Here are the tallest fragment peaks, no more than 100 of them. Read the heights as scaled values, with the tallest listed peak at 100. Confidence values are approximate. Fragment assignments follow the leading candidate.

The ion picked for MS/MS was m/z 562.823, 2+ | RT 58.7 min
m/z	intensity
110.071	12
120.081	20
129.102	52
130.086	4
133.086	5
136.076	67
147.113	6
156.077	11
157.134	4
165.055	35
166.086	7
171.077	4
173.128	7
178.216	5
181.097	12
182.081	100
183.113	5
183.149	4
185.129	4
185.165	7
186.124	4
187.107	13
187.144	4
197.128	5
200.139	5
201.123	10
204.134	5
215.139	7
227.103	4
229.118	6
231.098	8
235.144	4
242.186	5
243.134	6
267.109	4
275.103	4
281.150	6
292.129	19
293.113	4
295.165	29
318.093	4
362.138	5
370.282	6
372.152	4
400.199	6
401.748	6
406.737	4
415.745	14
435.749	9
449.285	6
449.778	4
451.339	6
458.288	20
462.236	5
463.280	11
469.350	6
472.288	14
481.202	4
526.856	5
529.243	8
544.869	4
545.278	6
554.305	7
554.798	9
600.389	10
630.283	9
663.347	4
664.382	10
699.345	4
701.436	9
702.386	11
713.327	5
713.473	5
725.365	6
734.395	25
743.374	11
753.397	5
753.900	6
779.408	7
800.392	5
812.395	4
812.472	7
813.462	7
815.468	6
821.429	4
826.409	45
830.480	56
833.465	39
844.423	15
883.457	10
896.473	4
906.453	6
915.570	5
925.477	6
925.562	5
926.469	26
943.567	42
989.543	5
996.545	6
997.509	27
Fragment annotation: y1 at 182.081; y2 at 295.165; y7 at 883.457; y8 at 996.545; b2 at 242.186; b3 at 370.282; b4 at 469.350; b5 at 600.389; b6 at 701.436; b7 at 830.480; b7^2 at 415.745; b8 at 943.567; b8^2 at 472.288; b4-H2O at 451.339; b7-H2O at 812.472; b7-NH3 at 813.462; b7-H2O^2 at 406.737; b8-H2O at 925.562; b8-H2O^2 at 463.280; a8 at 915.570; precursor-NH3^2 at 554.305; internal-MTE at 362.138; immonium Y at 136.076
Interpretation: KLKVMTELY
Estimated confidence: very strong, 99%
Chemical formula: C52H89N11O14S
Share of listed intensity explained: 37%
Bonds covered: 8 of 8
Measured neutral mass: 1123.631 Da
Residues whose order the peaks leave open: none

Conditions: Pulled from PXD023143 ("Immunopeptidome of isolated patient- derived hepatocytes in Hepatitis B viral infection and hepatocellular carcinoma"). Sample organism: Homo sapiens. Experimental condition: extract: HLA-I bound peptides (immunoprecipitation). Was there a digestion step? No, the peptides were measured without protease treatment. Precursors were fragmented using HCD; instrument: Orbitrap Fusion Lumos.